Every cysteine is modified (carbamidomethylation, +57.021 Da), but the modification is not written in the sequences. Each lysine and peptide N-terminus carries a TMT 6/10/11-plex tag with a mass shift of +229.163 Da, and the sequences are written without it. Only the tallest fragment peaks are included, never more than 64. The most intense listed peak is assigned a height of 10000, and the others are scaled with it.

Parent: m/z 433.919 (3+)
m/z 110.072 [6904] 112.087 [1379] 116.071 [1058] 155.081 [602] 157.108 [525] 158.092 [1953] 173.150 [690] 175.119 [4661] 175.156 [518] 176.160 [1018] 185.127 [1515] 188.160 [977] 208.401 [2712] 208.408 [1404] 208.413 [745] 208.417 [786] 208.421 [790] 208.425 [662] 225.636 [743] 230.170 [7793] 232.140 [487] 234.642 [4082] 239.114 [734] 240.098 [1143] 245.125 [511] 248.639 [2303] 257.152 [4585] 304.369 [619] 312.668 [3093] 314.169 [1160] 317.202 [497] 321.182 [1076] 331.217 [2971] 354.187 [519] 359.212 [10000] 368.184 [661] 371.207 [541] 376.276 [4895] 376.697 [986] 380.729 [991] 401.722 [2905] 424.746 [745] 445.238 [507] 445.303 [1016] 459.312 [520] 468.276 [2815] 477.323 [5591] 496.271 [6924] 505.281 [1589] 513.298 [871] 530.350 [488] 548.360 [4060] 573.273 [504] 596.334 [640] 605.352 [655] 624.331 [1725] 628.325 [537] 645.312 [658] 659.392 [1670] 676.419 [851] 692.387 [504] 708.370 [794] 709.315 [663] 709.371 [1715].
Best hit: EHQQATK 99%
PTMs: only the fixed ones
Formula: C50[13C]8H96N14[15N]2O17
Monoisotopic mass: 1298.7348 Da
Protein: Ubiquitin carboxyl-terminal hydrolase 15 (USP15, Q9Y4E8)
Position in protein: 814-820
Neutral mass: 1298.735 Da
Annotation:
ion	m/z
b1	359.212
intact tag	230.170
b2	496.271
imm(H)	110.072
y2	477.323
y1	376.276
y3	548.360
b3(2+)	312.668
a1	331.217
a2	468.276
b2(2+)	248.639
b3	624.331
y4-NH3	659.392
b4(2+)	376.697
y4	676.419
b4-NH3(2+)	368.184
a3	596.334
y2-H2O	459.312
y3-H2O	530.350

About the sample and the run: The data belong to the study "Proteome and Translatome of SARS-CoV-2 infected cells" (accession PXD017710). Sample from Homo sapiens. Sample conditions: run type: fraction series; material: cells; fraction: 3. Digest: trypsin. Instrument = Q Exactive HF; fragmentation = HCD.